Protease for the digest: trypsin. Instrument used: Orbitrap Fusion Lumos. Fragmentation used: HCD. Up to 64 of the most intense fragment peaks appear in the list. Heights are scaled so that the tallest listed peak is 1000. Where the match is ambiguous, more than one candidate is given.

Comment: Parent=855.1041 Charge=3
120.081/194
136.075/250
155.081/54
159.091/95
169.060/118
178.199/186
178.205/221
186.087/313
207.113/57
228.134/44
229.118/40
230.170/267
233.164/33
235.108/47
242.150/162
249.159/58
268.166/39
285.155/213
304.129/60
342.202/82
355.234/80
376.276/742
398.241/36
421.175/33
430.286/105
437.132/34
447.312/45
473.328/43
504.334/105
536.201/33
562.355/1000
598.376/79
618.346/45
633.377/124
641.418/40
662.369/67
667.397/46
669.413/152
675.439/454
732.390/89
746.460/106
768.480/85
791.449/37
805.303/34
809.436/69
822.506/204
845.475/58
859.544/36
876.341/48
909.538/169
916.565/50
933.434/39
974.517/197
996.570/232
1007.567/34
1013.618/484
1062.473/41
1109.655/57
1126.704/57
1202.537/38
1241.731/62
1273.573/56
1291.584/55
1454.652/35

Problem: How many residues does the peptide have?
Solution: The peptide is 21 residues long.

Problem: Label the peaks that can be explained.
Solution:
- y1 +K[+229.1629], 376.28
- y2 +W, 562.36
- y3 +L, 675.44
- y4 +F, 822.51
- y5 +S, 909.54
- y6 +S, 996.57
- y7 +L, 1109.66
- b2 +GQ, 186.09
- b3 +V, 285.16
- b4 +I, 398.24
- b9, 933.43
- b10 +E, 1062.47
- b13 +GTA, 1291.58
- b14 +Y, 1454.65
- b2-NH3, 169.06
- b12-H2O, 1202.54
- b13-H2O, 1273.57
- int. AY-CO, 207.11
- int. QV, 228.13
- int. ID, 229.12
- int. AY, 235.11
- int. SSM[+15.9949]V, 421.18
- int. DSSM[+15.9949], 437.13
- Imm-F, 120.08
- Imm-Y, 136.08
- Imm-W, 159.09
- whole tag, 230.17

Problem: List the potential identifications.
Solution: GQVIDSSM[+15.9949]VEGTAYLSSFLWK[+229.1629], 99%

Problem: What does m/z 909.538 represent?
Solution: m/z 909.538, ion y5, the last 5 residues (SFLWK), charge 1+.